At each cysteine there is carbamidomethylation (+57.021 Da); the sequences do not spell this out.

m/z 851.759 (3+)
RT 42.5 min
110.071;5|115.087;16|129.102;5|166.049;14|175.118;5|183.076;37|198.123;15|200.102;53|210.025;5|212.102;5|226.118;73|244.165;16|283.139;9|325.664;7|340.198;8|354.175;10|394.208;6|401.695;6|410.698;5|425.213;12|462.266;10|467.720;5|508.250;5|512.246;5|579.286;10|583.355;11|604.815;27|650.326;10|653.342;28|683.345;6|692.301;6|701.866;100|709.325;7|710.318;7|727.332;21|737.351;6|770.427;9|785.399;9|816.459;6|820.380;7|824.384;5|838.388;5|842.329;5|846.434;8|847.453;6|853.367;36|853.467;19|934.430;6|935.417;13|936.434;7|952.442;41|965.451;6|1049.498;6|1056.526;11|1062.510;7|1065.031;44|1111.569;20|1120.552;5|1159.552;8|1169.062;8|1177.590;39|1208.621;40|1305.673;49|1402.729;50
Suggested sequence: AQPQPANAASTNPPPPETSNPNKPK
Assignment confidence: probable
Not ruled out: -
Monoisotopic mass: 2552.2619 Da; Explained intensity: 67%; Bond coverage: 8 of 24; Taxon: Homo sapiens; Neutral mass: 2552.255 Da
Explained peaks: y13²⁺ (701.866) | internal QP (226.118) | b2 (200.102) | y13 (1402.729) | y12 (1305.673) | y21²⁺ (1065.031) | y11 (1208.621) | y23²⁺ (1177.590) | b2-NH3 (183.076) | y12²⁺ (653.342) | y11²⁺ (604.815) | y10 (1111.569) | y2 (244.165) | internal QP-CO (198.123) | b4 (425.213) | y5 (583.355) | y21-NH3²⁺ (1056.526) | internal QPQ (354.175) | internal PQPANA (579.286) | internal PAN (283.139) | y23-NH3²⁺ (1169.062) | internal PNK (340.198) | internal PQPA (394.208) | y1-H2O (129.102) | internal PQPAN (508.250) | y22-NH3²⁺ (1120.552) | internal PANAAS (512.246) | internal NP (212.102)

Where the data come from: The sample comes from Homo sapiens. Sample conditions: material: cultured cells; method: SILAC triplex (light, medium, heavy), Q Exactive HCD DDA; mixed cell types: embryonic stem cells, embryonic stem cell-derived MSC, bone marrow-derived MSC; extract: nuclear protein fraction; fraction: 12. Precursor fragmentation: HCD.